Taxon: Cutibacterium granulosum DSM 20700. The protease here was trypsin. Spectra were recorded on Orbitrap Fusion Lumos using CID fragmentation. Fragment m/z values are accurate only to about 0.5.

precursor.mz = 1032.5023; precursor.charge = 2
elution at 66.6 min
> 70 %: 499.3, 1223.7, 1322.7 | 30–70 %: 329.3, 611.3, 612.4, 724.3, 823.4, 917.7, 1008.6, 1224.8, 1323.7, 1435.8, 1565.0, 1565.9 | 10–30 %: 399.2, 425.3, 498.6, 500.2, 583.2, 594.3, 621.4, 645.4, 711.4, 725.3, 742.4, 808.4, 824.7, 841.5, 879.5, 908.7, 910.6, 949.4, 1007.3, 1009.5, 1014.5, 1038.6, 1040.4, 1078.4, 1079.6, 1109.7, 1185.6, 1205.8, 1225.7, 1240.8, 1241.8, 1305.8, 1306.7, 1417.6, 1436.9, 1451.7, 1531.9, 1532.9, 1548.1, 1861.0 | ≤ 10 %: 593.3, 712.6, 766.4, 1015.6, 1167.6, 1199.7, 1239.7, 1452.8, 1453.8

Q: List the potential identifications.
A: ETPDWIVNTEAYEQIAGK (firm, 99%)

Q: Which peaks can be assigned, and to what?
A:
1322.7  y(12)+
1223.7  y(11)+
917.7  y(16)++
1224.8  y(11)+ isotope
1323.7  y(12)+ isotope
823.4  b(7)-H2O+
1008.6  y(9)+
611.3  b(5)-H2O+
724.3  b(6)-H2O+
1435.8  y(13)+
742.4  b(6)+
1109.7  y(10)+
645.4  y(6)+
808.4  y(7)+
841.5  b(7)+
1009.5  y(9)+ isotope
879.5  y(8)+
725.3  b(6)-H2O+ isotope
425.3  b(4)-H2O+
1436.9  y(13)+ isotope
1038.6  b(9)-H2O+
1305.8  y(12)-NH3+
1185.6  b(10)+
1861.0  b(16)+
1167.6  b(10)-H2O+

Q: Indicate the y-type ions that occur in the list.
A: y6, y7, y8, y9, y10, y11, y12, y13 and y16.

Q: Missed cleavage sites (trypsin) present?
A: The peptide contains none.

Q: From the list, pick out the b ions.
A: b6, b7, b10 and b16.